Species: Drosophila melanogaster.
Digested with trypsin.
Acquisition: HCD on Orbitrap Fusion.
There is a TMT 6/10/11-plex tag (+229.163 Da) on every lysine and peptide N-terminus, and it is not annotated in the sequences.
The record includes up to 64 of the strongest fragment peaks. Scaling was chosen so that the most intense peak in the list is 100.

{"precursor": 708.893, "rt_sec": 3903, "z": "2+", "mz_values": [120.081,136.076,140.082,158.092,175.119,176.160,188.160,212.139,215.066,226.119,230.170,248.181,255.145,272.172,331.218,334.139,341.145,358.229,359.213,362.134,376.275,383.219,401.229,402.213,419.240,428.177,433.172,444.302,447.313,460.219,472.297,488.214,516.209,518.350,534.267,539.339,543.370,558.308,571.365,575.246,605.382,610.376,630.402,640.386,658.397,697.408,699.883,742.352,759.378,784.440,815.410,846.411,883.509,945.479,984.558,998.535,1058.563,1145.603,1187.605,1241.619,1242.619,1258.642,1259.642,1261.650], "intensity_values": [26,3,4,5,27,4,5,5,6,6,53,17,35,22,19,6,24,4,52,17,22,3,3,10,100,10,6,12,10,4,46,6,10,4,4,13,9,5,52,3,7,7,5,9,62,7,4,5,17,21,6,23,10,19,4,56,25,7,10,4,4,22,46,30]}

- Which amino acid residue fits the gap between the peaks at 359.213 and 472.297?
  Here the gap is 113.084, a match for leucine or isoleucine (L/I) with its residue mass of 113.084.

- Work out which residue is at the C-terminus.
  R = arginine.

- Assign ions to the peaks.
  y(1) (175.119); y(2) (272.172); y(3) (419.240); y(4) (534.267); y(6) (759.378); y(7) (846.411); y(8) (945.479); y(9) (1058.563); b(1) (359.213); b(2) (472.297); b(3) (571.365); b(4) (658.397); b(6) (883.509); b(7) (998.535); b(8) (1145.603); y(1)-NH3 (158.092); y(2)-NH3 (255.145); y(3)-H2O (401.229); y(3)-NH3 (402.213); y(6)-NH3 (742.352); b(4)-H2O (640.386); a(1) (331.218); a(2) (444.302); a(3) (543.370); a(4) (630.402); p-H2O++ (699.883); int. PQ (226.119); int. PQD (341.145); int. SPQD (428.177); int. PQDF (488.214); immonium F (120.081); intact tag (230.170)

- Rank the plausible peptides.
  ELVSPQDFPR (90%)